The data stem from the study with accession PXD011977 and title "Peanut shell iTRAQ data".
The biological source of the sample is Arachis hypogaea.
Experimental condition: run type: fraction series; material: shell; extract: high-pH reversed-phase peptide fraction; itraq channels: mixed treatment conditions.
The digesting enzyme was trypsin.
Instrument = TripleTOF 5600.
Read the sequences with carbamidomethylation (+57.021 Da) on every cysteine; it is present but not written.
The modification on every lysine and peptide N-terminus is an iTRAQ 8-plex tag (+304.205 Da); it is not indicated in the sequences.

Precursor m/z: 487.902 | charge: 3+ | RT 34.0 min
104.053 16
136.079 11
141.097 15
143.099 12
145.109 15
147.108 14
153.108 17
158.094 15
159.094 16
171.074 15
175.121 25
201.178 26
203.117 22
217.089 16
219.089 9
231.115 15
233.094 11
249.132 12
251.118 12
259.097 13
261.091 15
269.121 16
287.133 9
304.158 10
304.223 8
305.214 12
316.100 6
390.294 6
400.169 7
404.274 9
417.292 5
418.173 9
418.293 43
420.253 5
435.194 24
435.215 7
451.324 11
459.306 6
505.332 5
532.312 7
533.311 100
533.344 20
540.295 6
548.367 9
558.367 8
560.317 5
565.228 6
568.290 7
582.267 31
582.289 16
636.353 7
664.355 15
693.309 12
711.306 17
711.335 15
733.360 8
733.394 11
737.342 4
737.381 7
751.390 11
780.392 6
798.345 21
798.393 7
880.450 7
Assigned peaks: M immonium 104.053; y1-NH3 158.094; y1 175.121; internal ME-CO 233.094; internal ME 261.091; y2-NH3 287.133; y2 304.158; whole tag 305.214; a1 390.294; y3-NH3 418.173; b1 418.293; y3 435.194; a2 505.332; b2 533.311; y4-NH3 565.228; y4 582.267; a3 636.353; b3 664.355; y5-H2O 693.309; y5 711.306; b4-H2O 733.394; b4 751.390; y6 798.345; b5 880.450
Candidate: LDMSEFMER [0.99]
Modified residues: only the fixed ones
Molecular formula: C55[13C]7H100N15[15N]O20S2
Explained intensity: 50%
Bonds covered: 8 of 8
Neutral mass: 1460.684 Da
Order taken from the database: none